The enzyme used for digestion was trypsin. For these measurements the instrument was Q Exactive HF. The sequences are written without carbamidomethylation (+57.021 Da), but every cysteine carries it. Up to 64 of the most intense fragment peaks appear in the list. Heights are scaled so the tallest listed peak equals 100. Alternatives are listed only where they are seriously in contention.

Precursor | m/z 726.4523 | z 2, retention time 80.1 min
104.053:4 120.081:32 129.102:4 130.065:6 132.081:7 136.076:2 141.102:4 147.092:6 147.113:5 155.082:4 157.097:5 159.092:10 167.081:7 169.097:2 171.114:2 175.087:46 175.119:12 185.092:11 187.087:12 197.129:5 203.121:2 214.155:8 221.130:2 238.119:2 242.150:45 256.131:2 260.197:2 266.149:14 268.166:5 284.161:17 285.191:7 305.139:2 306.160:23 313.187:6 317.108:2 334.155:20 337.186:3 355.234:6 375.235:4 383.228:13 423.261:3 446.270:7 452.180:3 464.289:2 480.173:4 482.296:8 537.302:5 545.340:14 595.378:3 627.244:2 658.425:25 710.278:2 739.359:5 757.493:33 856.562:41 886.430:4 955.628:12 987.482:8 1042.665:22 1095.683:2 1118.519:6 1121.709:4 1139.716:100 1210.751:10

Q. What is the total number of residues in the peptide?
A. It contains 15 residues.

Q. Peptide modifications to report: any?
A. None.

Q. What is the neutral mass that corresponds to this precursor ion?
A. 1450.890 Da [(m/z − 1.00728) × 2].

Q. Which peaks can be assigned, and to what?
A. 1139.716: y11 | 242.150: b3 | 856.562: y8 | 757.493: y7 | 658.425: y6 | 1042.665: y10 | 284.161: int PSV | 545.340: y5 | 266.149: int PSV-18 | 383.228: int PSVV | 175.119: y1 | 955.628: y9 | 185.092: int PS | 1210.751: y12 | 214.155: a3 | 482.296: int PSVVV | 446.270: y4 | 285.191: a4 | 167.081: int PS-18 | 313.187: b4 | 157.097: int PS-28 | 1121.709: y11-18 | 375.235: y3 | 141.102: int AP-28 | 595.378: int PSVVVI | 238.119: int APS-18 | 169.097: int AP | 256.131: int APS | 171.114: int GI

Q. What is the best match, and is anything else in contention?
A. AGIAPSVVVIVATVR (confidence 99%)

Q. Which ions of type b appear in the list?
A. b3 and b4.

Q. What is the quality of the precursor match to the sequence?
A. theoretical_mz=726.4509; error=+2.0 ppm.

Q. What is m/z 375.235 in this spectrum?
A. The ion y3 accounts for m/z 375.235: the last 3 residues (TVR), charge 1+.

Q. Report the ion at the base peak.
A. The peak at m/z 1139.716 comes from y11, that is, the last 11 residues (PSVVVIVATVR), charge 1+.